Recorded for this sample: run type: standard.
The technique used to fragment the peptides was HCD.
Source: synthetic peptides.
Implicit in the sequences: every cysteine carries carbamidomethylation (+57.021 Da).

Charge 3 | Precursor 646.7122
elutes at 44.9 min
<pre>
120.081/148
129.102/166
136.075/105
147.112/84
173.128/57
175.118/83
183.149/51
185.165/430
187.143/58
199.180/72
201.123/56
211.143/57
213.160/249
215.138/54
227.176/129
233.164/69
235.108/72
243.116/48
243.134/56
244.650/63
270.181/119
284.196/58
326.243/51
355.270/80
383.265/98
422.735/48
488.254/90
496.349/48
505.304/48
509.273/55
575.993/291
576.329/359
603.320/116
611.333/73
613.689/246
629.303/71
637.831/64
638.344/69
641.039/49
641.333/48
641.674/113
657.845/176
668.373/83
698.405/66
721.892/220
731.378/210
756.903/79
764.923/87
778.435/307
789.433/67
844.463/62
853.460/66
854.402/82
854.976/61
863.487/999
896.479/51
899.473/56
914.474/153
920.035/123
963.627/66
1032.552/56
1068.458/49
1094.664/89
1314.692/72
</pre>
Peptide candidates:
- VLGLIKPLEMLQDQGKR (prob. 0.99)
PTMs: none
Molecular formula: C86H152N24O24S
Monoisotopic mass: 1937.1132 Da
Precursor mass error: +0.8 ppm
Bonds covered: 12 of 16
Order taken from the database: P7-E9, Q14-K16
Peaks accounted for: y15 2+ (863.487), a2 (185.165), y15 3+ iso1 (576.329), y13 2+ (778.435), y15 3+ (575.993), b2 (213.160), y16 3+ (613.689), y12 2+ (721.892), y6 (731.378), y11 2+ (657.845), internal LI (227.176), y16 2+ (920.035), b3 (270.181), y5 (603.320), b4 (383.265), y8 2+ (488.254), b10 (1094.664), y1 (175.118), a4 (355.270), internal LI-CO (199.180), y11 (1314.692), b9 (963.627), y4 2+ (244.650), y7 (844.463), y15-NH3 2+ (854.976), internal LGL (284.196), internal PL (211.143), internal LE (243.134), internal LE-CO (215.138), internal PL-CO (183.149), precursor-NH3 3+ (641.039), b5 (496.349), y7 2+ (422.735)